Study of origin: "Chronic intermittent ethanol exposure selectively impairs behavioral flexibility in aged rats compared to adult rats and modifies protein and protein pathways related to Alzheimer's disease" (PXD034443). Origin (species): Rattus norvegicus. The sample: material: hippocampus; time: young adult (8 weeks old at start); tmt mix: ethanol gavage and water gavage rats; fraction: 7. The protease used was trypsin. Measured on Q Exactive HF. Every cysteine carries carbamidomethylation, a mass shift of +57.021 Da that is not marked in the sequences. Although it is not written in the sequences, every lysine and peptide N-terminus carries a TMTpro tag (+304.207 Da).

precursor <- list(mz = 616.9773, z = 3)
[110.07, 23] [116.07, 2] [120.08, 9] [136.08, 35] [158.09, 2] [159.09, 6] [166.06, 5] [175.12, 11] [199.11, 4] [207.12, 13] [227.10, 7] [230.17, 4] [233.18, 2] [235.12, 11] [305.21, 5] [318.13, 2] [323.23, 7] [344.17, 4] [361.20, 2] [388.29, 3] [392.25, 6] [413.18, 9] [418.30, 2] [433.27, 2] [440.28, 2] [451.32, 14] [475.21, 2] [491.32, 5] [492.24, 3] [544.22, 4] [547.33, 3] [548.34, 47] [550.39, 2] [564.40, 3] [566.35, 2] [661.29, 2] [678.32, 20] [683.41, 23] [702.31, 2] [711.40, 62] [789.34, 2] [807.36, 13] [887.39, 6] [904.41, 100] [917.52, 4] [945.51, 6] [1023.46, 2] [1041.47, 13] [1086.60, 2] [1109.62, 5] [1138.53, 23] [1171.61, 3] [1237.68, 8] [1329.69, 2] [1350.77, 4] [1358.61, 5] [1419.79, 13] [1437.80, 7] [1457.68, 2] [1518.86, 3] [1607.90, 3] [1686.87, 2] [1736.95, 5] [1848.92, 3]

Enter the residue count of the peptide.
Length: 12 residues.

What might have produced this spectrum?
SVGYPHPEWMWR (prob. 0.99)

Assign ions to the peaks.
904.41 is y6 | 711.40 is b4 | 548.34 is b3 | 136.08 is immonium Y | 683.41 is a4 | 110.07 is immonium H | 1138.53 is y8 | 678.32 is y4 | 807.36 is y5 | 207.12 is int(PH-CO) | 1041.47 is y7 | 235.12 is int(PH) | 175.12 is y1 | 413.18 is int(PEW) | 227.10 is int(PE) | 159.09 is immonium W | 392.25 is b1 | 945.51 is b6 | 887.39 is y6-NH3 | 1358.61 is y10 | 305.21 is whole tag | 491.32 is b2 | 199.11 is int(PE-CO) | 917.52 is a6 | 344.17 is y2-NH3 | 544.22 is int(PEWM) | 1171.61 is b8 | 492.24 is y3 | 1848.92 is parent | 158.09 is y1-NH3 | 361.20 is y2 | 661.29 is y4-NH3 | 1457.68 is y11 | 789.34 is y5-H2O | 475.21 is y3-NH3 | 318.13 is int(WM) | 1023.46 is y7-H2O

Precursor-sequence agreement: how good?
-0.1 ppm, based on a calculated m/z of 616.9773.